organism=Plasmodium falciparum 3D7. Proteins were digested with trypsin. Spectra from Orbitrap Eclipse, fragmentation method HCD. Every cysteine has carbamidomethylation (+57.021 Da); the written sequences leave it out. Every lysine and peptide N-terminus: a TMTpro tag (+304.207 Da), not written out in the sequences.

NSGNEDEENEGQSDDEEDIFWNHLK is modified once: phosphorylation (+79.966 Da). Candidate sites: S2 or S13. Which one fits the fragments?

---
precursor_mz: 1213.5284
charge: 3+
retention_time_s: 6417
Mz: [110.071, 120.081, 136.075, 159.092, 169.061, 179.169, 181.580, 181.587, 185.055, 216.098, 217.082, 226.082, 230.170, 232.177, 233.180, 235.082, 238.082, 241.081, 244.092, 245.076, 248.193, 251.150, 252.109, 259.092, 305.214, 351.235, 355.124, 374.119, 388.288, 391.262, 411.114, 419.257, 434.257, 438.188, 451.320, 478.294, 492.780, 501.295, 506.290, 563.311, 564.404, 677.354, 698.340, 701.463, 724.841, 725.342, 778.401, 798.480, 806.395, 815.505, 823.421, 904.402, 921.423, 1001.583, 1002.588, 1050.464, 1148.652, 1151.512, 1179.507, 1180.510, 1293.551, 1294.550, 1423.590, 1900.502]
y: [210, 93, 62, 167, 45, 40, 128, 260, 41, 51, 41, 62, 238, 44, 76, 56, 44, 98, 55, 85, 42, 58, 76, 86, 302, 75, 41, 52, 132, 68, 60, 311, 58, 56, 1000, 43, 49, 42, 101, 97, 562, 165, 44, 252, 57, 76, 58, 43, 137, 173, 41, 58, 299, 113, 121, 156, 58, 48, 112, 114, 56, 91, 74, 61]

The site turns out to be S13: NSGNEDEENEGQS[Phospho]DDEEDIFWNHLK. Take b4+ at 677.354, b6+ at 921.423 and b7+ at 1050.464: this evidence fits S13 and not S2.

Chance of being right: 99%
Peaks accounted for:
110.071	imm. H
120.081	imm. F
159.092	imm. W
216.098	int(NE-CO)
217.082	int(ED-CO)
226.082	int(NE-H2O)
241.081	int(EE-H2O)
244.092	int(NE)
245.076	int(ED)
251.150	int(HL)
252.109	int(NH)
259.092	int(EE)
305.214	intact tag
351.235	y3++
374.119	int(EDE)
391.262	a1+
419.257	b1+
438.188	int(WNH)
451.320	y1+
478.294	a2+
492.780	y5-NH3++
501.295	y5++
506.290	b2+
563.311	b3+
564.404	y2+
677.354	b4+
701.463	y3+
778.401	a5+
798.480	y4-NH3+
806.395	b5+
815.505	y4+
904.402	b6-NH3+
921.423	b6+
1001.583	y5+
1002.588	y5+ isotope
1050.464	b7+
1148.652	y6+
1151.512	a8+
1179.507	b8+
1180.510	b8+ isotope
1293.551	b9+